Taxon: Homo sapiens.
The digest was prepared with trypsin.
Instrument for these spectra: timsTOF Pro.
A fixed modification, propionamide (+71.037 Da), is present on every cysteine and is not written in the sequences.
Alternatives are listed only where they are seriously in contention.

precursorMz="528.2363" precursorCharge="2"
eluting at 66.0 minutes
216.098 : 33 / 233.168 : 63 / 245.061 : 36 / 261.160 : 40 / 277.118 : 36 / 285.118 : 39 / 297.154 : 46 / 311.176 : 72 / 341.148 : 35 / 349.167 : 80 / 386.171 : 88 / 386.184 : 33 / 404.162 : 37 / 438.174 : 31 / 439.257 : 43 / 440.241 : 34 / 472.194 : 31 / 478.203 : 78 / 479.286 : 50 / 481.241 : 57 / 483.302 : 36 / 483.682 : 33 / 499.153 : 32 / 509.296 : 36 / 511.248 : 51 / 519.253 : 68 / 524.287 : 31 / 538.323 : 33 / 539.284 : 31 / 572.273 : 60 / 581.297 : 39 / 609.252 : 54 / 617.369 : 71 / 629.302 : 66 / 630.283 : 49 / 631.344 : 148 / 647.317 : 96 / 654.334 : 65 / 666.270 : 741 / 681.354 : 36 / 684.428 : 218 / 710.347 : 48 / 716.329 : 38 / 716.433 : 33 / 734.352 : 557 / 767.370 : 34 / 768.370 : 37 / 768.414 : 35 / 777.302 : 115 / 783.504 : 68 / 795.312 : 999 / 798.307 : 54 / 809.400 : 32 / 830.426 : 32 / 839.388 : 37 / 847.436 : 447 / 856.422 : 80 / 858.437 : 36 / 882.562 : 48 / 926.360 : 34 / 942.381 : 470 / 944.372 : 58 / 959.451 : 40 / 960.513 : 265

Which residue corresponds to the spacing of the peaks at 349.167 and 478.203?
Here the gap is 129.036, a match for glutamate (E) with its residue mass of 129.043.

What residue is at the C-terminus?
R (arginine).

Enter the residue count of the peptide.
Its length is 8 residues.

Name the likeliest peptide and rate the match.
IFEGMECR (firm)

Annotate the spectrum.
233.168 [a2], 261.160 [b2], 277.118 [int. FE], 349.167 [y2], 478.203 [y3], 609.252 [y4], 666.270 [y5], 777.302 [y6-H2O], 795.312 [y6], 942.381 [y7]